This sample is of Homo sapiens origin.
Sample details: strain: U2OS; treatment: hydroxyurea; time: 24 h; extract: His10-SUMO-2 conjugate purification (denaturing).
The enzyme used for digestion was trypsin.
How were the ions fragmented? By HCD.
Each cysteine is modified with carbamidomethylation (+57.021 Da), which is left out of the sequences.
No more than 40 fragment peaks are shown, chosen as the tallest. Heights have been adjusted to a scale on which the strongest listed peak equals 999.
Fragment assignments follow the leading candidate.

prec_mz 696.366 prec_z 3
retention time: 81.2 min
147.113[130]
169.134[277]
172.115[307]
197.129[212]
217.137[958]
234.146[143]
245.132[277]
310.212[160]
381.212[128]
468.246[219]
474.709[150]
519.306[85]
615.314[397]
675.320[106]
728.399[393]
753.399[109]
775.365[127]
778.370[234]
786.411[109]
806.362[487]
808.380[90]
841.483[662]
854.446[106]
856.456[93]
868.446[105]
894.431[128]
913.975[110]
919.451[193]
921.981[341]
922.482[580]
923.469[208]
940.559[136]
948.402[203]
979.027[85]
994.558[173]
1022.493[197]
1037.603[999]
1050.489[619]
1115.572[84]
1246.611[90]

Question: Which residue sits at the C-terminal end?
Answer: K, lysine.

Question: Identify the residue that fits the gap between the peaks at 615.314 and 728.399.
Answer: Taking the difference yields 113.085, in agreement with leucine or isoleucine (L/I), residue mass 113.084.

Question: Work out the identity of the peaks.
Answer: 147.113 y1, 169.134 PV-CO internal, 197.129 PV internal, 217.137 a2, 234.146 y2, 245.132 b2, 310.212 PVI internal, 381.212 y3, 468.246 y4, 519.306 y9 2+, 615.314 y5, 728.399 y6, 775.365 b6, 841.483 y7, 856.456 y14 2+, 921.981 y15 2+, 922.482 y15 2+ M+1, 940.559 y8, 1022.493 a8, 1037.603 y9, 1050.489 b8, 1246.611 b10

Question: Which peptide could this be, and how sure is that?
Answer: MIMERNFQPVIIFSFSK
Match confidence: 0.99
Could also be: -

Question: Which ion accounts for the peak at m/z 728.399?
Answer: Peak m/z 728.399 -> y6: the last 6 residues (IFSFSK), charge 1+.

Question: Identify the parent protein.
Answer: Exosome RNA helicase MTR4 (MTREX, P42285), residues 380 to 396.

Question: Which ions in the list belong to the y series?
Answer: y1, y2, y3, y4, y5, y6, y7, y8, y9, y14 and y15.